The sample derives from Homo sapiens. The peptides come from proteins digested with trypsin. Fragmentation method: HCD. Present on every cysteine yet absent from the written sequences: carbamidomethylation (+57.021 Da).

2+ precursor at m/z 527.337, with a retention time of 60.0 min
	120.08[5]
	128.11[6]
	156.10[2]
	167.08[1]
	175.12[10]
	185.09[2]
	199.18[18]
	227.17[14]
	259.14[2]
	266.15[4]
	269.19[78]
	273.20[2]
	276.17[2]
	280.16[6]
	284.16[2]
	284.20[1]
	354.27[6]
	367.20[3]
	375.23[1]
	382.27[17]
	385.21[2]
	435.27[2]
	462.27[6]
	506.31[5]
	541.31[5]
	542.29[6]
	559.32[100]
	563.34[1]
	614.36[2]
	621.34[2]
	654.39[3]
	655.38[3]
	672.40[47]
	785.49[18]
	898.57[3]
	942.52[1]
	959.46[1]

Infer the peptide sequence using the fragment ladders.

Precursor m/z = 527.337, charge = 2+, neutral mass = 1052.659 Da.

y ions, from the C-terminus, starting at water plus a proton (19.018):
y1 175.12: +156.10 = R
y2 276.17: +101.05 = T
y3 375.23: +99.06 = V
y4 462.27: +87.04 = S
y5 559.32: +97.05 = P
y6 672.40: +113.08 = L/I
y7 785.49: +113.09 = L/I
y8 898.57: +113.08 = L/I
From: last y ion; to: whole peptide (MH+); difference: 155.10 = L/I with the terminal +42.01

b ions read from the N-terminal end; the starting point is a proton (1.007):
b1 156.10: +155.09 = L/I with the terminal +42.01
b2 269.19: +113.09 = L/I
b3 382.27: +113.08 = L/I

The peptide in the match is [Acetyl]-ILILPSVTR, at 1052.659 Da by calculation. The mass differences alone cannot distinguish L from I.

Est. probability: 0.99
Peaks accounted for: y1 +R 175.12, y2 +T 276.17, y3 +V 375.23, y4 +S 462.27, y5 +P 559.32, y5^2+ 280.16, y6 +L 672.40, y7 +I 785.49, y8 +L 898.57, b1 +[Acetyl]-I 156.10, b2 +L 269.19, b3 +I 382.27, y2-17 259.14, y5-18 541.31, y5-17 542.29, y6-18 654.39, y6-17 655.38, a1 128.11, a3 354.27, int PS-18 167.08, int PS 185.09, int LI-28 199.18, int LI 227.17, int PSV-18 266.15, int PSV 284.16